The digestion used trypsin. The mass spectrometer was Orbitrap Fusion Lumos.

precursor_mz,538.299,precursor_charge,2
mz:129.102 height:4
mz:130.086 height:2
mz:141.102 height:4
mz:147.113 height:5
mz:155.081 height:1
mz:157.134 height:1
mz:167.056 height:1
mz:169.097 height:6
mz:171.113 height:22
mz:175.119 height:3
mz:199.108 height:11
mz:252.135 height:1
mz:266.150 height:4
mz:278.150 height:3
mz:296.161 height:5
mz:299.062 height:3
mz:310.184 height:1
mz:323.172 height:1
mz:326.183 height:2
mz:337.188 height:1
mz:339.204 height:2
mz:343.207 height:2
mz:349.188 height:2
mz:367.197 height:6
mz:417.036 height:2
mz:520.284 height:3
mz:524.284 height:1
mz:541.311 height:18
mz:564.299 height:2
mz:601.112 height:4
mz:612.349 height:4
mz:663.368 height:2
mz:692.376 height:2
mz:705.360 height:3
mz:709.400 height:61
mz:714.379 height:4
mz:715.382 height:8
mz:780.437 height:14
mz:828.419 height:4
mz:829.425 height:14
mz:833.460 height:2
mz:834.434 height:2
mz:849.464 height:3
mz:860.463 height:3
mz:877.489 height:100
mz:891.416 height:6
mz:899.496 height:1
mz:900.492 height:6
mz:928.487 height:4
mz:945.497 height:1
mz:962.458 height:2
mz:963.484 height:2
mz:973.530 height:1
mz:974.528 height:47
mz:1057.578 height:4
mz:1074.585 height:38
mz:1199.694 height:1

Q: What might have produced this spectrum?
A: TPPAPAPTPAR
Chance of being right: 99%
Other possibilities: none

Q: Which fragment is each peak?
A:
| m/z | ion |
|---|---|
| 141.102 | internal PA-CO |
| 169.097 | internal PA |
| 171.113 | a(2) |
| 175.119 | y(1) |
| 199.108 | b(2) |
| 266.150 | internal PPA |
| 278.150 | b(3)-H2O |
| 296.161 | b(3) |
| 326.183 | y(3)-NH3 |
| 337.188 | internal PAPA |
| 339.204 | a(4) |
| 343.207 | y(3) |
| 349.188 | b(4)-H2O |
| 367.197 | b(4) |
| 524.284 | y(5)-NH3 |
| 541.311 | y(5) |
| 612.349 | y(6) |
| 692.376 | y(7)-NH3 |
| 709.400 | y(7) |
| 715.382 | b(8)-H2O |
| 780.437 | y(8) |
| 860.463 | y(9)-NH3 |
| 877.489 | y(9) |

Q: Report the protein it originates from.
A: Dynein regulatory complex protein 1 (g.11809, A0A1B6H2U9, Cuerna arida), residues 845 to 855 (not unique: other genes encoding it, 1).